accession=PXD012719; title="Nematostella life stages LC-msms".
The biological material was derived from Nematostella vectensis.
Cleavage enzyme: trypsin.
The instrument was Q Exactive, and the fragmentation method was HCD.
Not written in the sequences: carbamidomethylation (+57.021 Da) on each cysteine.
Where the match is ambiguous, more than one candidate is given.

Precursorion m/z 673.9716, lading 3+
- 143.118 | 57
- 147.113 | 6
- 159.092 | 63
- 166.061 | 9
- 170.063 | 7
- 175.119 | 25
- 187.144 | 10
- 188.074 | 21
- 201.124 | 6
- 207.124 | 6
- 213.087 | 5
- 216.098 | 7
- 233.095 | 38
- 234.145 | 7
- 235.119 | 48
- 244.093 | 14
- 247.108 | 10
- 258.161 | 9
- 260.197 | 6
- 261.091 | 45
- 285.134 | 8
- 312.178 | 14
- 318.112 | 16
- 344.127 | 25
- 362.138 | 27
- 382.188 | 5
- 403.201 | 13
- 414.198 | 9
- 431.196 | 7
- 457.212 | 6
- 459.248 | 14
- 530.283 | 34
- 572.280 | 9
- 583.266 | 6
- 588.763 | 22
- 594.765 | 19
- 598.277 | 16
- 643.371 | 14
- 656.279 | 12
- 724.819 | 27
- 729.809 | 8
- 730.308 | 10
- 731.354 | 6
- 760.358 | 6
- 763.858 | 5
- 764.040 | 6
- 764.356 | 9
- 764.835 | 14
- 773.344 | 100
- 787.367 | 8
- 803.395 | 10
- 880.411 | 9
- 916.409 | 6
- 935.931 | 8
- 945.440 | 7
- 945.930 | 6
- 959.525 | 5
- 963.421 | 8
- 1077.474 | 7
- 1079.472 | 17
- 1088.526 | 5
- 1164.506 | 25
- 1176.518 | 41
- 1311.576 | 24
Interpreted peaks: {"773.344": "y12(2+)", "235.119": "internal-PH", "261.091": "b2", "233.095": "a2", "530.283": "y4", "362.138": "b3", "724.819": "y11(2+)", "175.119": "y1", "344.127": "b3-18", "1164.506": "y9", "1311.576": "y10", "312.178": "y2", "643.371": "y5", "459.248": "y3", "764.835": "y12-17(2+)", "803.395": "y6", "880.411": "y14(2+)", "572.280": "b5", "935.931": "y15-18(2+)", "285.134": "internal-HF", "963.421": "y7", "1077.474": "y8", "207.124": "internal-PH-28", "583.266": "internal-PHFSN", "457.212": "b4-18", "382.188": "internal-PHF"}
Rank 1: METIPHFSNCCLAFHR - almost certain
Modified residues: only the fixed ones; Molecular formula: C87H130N26O24S3; Calculated monoisotopic mass: 2018.8913 Da; Precursor mass error: +0.8 ppm; Explained intensity: 53%; Bond coverage: 14 of 15; Species: Nematostella vectensis; Measured neutral mass: 2018.893 Da; Order taken from the database: M1-E2